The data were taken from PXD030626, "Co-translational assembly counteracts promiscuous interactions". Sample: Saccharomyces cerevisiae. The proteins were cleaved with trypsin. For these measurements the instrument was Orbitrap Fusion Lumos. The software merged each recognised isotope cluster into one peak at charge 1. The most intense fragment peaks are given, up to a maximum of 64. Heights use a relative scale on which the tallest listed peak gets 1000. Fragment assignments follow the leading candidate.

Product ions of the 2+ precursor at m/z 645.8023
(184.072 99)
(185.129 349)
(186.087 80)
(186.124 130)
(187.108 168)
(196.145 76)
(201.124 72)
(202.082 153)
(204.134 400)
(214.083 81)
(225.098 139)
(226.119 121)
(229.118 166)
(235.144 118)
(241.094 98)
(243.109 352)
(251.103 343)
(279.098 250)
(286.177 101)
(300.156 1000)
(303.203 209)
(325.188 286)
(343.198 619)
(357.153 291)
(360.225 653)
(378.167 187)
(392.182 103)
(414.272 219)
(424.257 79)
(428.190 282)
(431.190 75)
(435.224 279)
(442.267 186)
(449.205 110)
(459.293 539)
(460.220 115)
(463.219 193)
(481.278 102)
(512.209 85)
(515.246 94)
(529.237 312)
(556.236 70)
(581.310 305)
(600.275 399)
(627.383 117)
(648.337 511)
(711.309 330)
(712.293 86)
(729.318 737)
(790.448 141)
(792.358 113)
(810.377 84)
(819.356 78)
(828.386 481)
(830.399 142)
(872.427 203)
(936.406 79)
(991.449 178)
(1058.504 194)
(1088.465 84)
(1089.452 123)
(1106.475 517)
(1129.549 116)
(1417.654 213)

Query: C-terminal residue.
It is histidine (H).

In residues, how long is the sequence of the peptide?
12 residues in total.

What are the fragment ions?
y2+ +SH 243.11
y3+ +N 357.15
y4+ +A 428.19
y5+ +T 529.24
y6+ +A 600.28
y7+ +E 729.32
y8+ +V 828.39
y9+ +Y 991.45
y10+ +D 1106.48
b2+ +AI 185.13
b3+ +D 300.16
b4+ +Y 463.22
y2-H2O+ 225.10
y5-NH3+ 512.21
y7-H2O+ 711.31
y7-NH3+ 712.29
y8-H2O+ 810.38
y10-H2O+ 1088.47
y10-NH3+ 1089.45
a4+ 435.22
NS-H2O internal 184.07
AN internal 186.09
ID-CO internal 201.12
NS internal 202.08
ID internal 229.12
DY-CO internal 251.10
DY internal 279.10
DYV internal 378.17
IDY internal 392.18

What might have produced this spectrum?
AIDYVEATANSH (99%)

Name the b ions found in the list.
b2, b3 and b4.

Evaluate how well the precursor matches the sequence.
Theory gives m/z 645.8017; the error is then +1.0 ppm.